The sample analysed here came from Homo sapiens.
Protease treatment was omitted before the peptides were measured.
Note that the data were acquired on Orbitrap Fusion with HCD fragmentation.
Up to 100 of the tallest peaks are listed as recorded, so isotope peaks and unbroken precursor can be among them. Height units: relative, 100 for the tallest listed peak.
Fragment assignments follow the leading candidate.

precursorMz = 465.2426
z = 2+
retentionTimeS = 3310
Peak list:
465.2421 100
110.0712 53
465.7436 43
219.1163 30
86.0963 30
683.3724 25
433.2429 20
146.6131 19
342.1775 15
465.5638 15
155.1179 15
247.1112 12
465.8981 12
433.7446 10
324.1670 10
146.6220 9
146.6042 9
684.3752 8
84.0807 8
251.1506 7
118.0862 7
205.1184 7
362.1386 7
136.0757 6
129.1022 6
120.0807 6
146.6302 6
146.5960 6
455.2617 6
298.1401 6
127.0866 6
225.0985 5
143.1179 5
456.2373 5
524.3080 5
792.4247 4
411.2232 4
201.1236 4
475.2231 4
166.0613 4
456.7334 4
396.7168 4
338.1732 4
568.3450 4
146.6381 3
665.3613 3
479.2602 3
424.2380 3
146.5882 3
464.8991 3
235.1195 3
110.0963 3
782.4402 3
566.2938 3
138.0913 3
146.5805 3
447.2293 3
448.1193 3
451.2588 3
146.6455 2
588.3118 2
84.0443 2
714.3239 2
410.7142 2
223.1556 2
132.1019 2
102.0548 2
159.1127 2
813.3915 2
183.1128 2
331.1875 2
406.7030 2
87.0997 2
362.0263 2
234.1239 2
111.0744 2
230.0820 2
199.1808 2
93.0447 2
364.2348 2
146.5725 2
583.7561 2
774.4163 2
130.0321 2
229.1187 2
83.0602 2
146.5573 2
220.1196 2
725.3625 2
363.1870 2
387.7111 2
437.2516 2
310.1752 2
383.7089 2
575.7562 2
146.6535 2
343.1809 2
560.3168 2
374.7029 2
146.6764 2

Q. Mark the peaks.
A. [(86.0963, "Imm-L/I"), (87.0997, "Imm-L/I iso1"), (110.0712, "Imm-H"), (111.0744, "Imm-H iso1"), (118.0862, "y_1"), (183.1128, "b_2-CH4SO"), (201.1236, "DI-CO internal"), (205.1184, "y_2"), (219.1163, "a_2"), (220.1196, "a_2 iso1"), (223.1556, "IH-CO internal"), (225.0985, "HS internal"), (229.1187, "DI internal"), (247.1112, "b_2"), (251.1506, "IH internal"), (298.1401, "b_3-CH4SO"), (324.1670, "y_3-H2O"), (342.1775, "y_3"), (343.1809, "y_3 iso1"), (362.1386, "b_3"), (363.1870, "b_6++"), (364.2348, "IIH internal"), (406.7030, "b_7++"), (411.2232, "b_4-CH4SO"), (433.2429, "p-CH4SO++"), (433.7446, "p-CH4SO++ iso1"), (437.2516, "y_4-H2O"), (447.2293, "a_4"), (455.2617, "y_4"), (456.2373, "p-H2O++"), (456.7334, "p-NH3++"), (465.2421, "p++"), (465.7436, "p++ iso1"), (475.2231, "b_4"), (479.2602, "DIIH internal"), (524.3080, "b_5-CH4SO"), (568.3450, "y_5"), (588.3118, "b_5"), (665.3613, "y_6-H2O"), (683.3724, "y_6"), (684.3752, "y_6 iso1"), (725.3625, "b_6"), (782.4402, "y_7")]

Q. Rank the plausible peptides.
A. M(ox)VDIIHSV - near certain, 99%

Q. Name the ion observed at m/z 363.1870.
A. The peak at m/z 363.1870 is assigned to b_6++, which represents the first 6 residues (MVDIIH), charge 2+.

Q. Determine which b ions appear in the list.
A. b2, b3, b4, b5, b6 and b7.